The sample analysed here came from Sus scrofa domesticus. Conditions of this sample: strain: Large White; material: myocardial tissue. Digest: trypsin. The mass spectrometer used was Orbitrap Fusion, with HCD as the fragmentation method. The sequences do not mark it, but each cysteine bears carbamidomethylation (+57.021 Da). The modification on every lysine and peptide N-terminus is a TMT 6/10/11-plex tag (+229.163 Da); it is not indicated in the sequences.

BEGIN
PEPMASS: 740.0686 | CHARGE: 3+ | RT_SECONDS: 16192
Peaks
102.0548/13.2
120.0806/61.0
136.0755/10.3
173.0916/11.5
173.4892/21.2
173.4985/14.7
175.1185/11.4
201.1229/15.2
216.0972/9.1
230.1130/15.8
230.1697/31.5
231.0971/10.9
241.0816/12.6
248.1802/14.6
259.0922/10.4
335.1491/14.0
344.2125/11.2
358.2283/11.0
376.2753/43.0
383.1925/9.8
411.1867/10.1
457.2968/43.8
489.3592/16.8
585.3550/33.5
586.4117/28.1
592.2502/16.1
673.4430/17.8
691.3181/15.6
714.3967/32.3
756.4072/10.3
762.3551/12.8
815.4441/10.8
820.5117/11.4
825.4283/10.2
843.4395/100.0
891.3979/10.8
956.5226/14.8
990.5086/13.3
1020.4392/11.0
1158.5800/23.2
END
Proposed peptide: QVPSDSFFNFFSPLK - 99%
Chemical formula: C101[13C]8H158N20[15N]2O27; Error: -1.6 ppm; Bond coverage: 10 of 14; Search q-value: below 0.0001; Organism: Sus scrofa; Order taken from the database: P3-D5, F8-F10
What each peak is: 120.0806: F immonium | 230.1697: whole tag | 358.2283: b1 | 376.2753: y1 | 457.2968: b2 | 489.3592: y2 | 586.4117: y3 | 673.4430: y4 | 756.4072: b5 | 815.4441: a6 | 820.5117: y5 | 825.4283: b6-H2O | 843.4395: b6 | 990.5086: b7